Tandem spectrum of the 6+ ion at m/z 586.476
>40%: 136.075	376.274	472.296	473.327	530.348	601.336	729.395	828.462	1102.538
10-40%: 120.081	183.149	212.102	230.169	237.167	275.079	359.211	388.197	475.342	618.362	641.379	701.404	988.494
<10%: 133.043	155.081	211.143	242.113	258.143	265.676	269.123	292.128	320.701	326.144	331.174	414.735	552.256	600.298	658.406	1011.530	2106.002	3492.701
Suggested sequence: (+229.16)-ELEQVC(+57.02)NPIISGLYQGAGGPGPGGFGAQGPK(+229.16)
Confidence in the match: probable, 90%
Modified residues: a TMT 6/10/11-plex tag on the N-terminus, carbamidomethylation on C6 and a TMT 6/10/11-plex tag on K31
Theoretical neutral mass: 3512.8128 Da
Share of listed intensity explained: 91%
Bonds covered: 11 of 30
Interpreted peaks: F immonium 120.081, C(cam) immonium 133.043, Y immonium 136.075, GP internal 155.081, PI-CO internal 183.149, PI internal 211.143, NP internal 212.102, whole tag 230.169, y2++ 237.167, ISG internal 258.143, y3++ 265.676, GGPG internal 269.123, C(+57.02)N internal 275.079, YQ internal 292.128, b1 359.211, y1 376.274, b2 472.296, y2 473.327, y3 530.348, b3 601.336, y4-NH3 641.379, y4 658.406, a4 701.404, b4 729.395, b5 828.462, b6 988.494, b7 1102.538

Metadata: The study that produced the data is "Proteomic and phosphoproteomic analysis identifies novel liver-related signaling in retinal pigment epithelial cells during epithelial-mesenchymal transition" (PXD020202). Derived from Homo sapiens. Sample details: strain: hiPSC-derived retinal pigment epithelium (from IMR-90 fibroblast iPSCs); material: cells. The peptides come from proteins digested with trypsin. Recorded on Q Exactive. Processing: isotope clusters collapsed and converted to charge 1; other peaks left as measured.